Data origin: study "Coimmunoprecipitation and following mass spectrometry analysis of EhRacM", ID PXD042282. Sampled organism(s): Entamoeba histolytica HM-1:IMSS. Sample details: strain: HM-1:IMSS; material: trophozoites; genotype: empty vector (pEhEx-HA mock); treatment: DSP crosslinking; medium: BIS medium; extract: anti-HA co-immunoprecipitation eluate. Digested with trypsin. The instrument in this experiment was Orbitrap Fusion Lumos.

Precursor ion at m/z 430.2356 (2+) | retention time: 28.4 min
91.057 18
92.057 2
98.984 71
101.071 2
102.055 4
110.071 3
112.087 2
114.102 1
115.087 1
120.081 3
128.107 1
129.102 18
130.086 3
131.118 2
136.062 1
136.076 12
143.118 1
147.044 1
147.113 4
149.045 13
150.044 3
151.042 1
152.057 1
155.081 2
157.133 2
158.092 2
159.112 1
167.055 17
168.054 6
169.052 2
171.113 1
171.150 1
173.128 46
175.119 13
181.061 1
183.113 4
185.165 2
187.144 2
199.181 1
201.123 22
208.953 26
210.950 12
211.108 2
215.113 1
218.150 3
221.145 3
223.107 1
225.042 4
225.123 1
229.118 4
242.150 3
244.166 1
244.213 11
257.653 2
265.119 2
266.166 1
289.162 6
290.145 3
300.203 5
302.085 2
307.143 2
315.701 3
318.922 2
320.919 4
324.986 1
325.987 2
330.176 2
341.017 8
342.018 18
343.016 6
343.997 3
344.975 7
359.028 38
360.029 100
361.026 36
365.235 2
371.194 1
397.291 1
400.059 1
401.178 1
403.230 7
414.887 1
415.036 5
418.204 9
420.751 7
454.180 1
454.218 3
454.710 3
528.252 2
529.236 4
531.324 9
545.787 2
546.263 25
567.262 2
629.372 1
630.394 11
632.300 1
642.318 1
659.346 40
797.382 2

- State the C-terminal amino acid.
  That is arginine (R).

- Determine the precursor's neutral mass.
  That works out to 858.457 Da: (m/z − 1.00728) × 2.

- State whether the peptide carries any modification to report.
  Negative.

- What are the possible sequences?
  SIIQENR - confident

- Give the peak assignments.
  101.071 = immonium Q, 102.055 = immonium E, 112.087 = immonium R-NH3, 158.092 = y1-NH3, 173.128 = a2, 175.119 = y1, 183.113 = b2-H2O, 201.123 = b2, 265.119 = y4-NH3++, 289.162 = y2, 330.176 = y5++, 371.194 = internal-IQE, 401.178 = y3-NH3, 418.204 = y3, 528.252 = y4-H2O, 529.236 = y4-NH3, 546.263 = y4, 642.318 = y5-NH3, 659.346 = y5